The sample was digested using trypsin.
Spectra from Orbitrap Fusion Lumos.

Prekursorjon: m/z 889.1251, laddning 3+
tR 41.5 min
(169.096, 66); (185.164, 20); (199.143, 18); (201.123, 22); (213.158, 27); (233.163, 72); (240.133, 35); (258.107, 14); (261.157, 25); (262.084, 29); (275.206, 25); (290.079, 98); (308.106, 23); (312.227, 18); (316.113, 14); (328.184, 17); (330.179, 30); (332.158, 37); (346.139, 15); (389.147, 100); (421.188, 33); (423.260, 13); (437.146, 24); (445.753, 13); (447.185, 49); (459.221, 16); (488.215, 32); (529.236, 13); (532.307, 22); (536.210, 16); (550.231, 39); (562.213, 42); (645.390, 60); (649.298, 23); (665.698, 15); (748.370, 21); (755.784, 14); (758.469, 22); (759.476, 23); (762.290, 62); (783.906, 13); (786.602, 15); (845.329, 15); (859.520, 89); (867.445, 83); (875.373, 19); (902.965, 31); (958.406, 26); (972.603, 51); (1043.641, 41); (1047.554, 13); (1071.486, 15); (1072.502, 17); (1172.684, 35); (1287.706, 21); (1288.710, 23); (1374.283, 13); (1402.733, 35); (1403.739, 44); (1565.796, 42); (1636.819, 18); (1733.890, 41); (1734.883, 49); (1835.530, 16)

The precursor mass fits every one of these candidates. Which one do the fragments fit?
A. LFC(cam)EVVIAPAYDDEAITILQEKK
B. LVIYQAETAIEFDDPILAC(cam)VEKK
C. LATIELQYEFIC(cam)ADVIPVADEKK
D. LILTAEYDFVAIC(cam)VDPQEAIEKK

A

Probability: 99%
Peak annotations: y2 at 275.206, y4 at 532.307, y5 at 645.390, y6 at 758.469, y7 at 859.520, y8 at 972.603, y9 at 1043.641, y10 at 1172.684, y11 at 1287.706, y12 at 1402.733, y13 at 1565.796, y14 at 1636.819, y15 at 1733.890, y15²⁺ at 867.445, y16²⁺ at 902.965, b2 at 261.157, b3 at 421.188, b4 at 550.231, b5 at 649.298, b6 at 748.370, a2 at 233.163, int. AP at 169.096, int. VI-CO at 185.164, int. VV at 199.143, int. VI at 213.158, int. APA at 240.133, int. QE at 258.107, int. C(cam)E-CO at 262.084, int. C(cam)E at 290.079, int. FC(cam) at 308.106, int. VVI at 312.227, int. DEA at 316.113, int. EVV at 328.184, int. PAY at 332.158, int. C(cam)EV at 389.147, int. FC(cam)E at 437.146, int. PAYD at 447.185, int. C(cam)EVV at 488.215, int. FC(cam)EV at 536.210, int. PAYDD at 562.213, y11 13C at 1288.710, y12 13C at 1403.739, y15 13C at 1734.883